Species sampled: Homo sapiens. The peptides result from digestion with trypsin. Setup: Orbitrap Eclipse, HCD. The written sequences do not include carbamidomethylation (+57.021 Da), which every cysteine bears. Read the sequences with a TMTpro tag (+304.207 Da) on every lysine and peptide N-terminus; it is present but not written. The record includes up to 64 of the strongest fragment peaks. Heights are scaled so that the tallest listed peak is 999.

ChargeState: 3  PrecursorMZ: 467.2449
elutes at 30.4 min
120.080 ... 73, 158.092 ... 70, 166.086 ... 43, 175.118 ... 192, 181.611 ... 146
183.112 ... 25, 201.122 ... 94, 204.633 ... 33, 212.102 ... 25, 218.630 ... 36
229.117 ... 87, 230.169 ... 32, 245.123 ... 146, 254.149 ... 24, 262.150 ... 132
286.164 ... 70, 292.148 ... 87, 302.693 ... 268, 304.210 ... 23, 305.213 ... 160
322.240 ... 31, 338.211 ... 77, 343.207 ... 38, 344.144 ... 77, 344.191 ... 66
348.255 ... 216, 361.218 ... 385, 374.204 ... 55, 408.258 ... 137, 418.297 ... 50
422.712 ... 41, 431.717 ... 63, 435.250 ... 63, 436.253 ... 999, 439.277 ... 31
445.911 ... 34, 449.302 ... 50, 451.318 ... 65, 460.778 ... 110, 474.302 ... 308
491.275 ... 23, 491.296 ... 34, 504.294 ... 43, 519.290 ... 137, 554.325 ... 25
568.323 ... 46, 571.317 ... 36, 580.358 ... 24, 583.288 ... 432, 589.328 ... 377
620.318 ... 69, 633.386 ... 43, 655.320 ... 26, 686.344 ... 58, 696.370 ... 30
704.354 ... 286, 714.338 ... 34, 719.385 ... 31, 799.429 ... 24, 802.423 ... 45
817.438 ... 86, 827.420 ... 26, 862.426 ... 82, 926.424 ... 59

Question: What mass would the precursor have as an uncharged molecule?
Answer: 1398.713 Da, calculated as (m/z − 1.00728) × 3.

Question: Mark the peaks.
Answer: 175.118 y1; 262.150 y2; 361.218 y3; 474.302 y4; 589.328 y5; 704.354 y6; 817.438 y7; 436.253 b1; 583.288 b2; 696.370 b3; 926.424 b5; 158.092 y1-NH3; 245.123 y2-NH3; 343.207 y3-H2O; 344.191 y3-NH3; 571.317 y5-H2O; 286.164 y5-H2O^2; 686.344 y6-H2O; 799.429 y7-H2O; 519.290 b2-CH4SO; 862.426 b5-CH4SO; 408.258 a1; 445.911 parent-CH4SO^3; 201.122 internal-LD-CO; 229.117 internal-LD; 344.144 internal-LDD; 305.213 intact tag

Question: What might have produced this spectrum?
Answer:
1. MM(ox)LDDIVSR (99%)

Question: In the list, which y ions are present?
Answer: y1, y2, y3, y4, y5, y6 and y7.